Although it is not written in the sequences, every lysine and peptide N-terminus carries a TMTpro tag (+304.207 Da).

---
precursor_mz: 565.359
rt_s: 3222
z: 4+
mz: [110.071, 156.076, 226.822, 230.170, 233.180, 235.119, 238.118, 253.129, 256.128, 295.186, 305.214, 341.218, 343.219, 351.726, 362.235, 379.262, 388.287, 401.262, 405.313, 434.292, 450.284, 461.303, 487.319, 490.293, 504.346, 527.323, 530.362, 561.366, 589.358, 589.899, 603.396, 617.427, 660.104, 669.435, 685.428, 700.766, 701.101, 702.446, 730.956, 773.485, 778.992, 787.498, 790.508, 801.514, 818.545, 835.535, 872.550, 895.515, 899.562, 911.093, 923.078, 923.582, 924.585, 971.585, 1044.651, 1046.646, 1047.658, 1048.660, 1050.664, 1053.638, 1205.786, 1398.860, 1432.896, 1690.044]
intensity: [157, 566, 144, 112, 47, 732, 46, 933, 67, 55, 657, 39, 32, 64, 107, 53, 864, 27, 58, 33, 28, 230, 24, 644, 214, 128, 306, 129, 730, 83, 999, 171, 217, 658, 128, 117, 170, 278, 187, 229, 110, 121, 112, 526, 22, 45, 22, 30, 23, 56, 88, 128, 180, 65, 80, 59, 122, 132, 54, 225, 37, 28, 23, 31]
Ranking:
  GQVLAKPGTIKPH (prob. 0.99)
Chemical formula: C85[13C]21H179N21[15N]6O25
Calculated mass: 2257.4092 Da
Matched intensity: 72%
Termini: one end was not made by the enzyme
Marked peaks: 156.076 is y_1, 253.129 is y_2, 685.428 is y_3, 343.219 is y_3^2, 899.562 is y_5, 450.284 is y_5^2, 1053.638 is y_7, 527.323 is y_7^2, 778.992 is y_9^2, 835.535 is y_10^2, 362.235 is b_1, 490.293 is b_2, 589.358 is b_3, 702.446 is b_4, 773.485 is b_5, 1205.786 is b_6, 603.396 is b_6^2, 730.956 is b_9^2, 787.498 is b_10^2, 669.435 is b_11^3, 235.119 is y_2-H2O, 561.366 is a_3, 238.118 is int. PGT-H2O, 256.128 is int. PGT, 341.218 is int. QVL, 504.346 is int. AK, 530.362 is int. KP, 617.427 is int. LAK, 801.514 is int. PGTIK, 110.071 is immonium H, 305.214 is tag ion

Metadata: Digest: trypsin. Analysis was carried out on Orbitrap Fusion Lumos.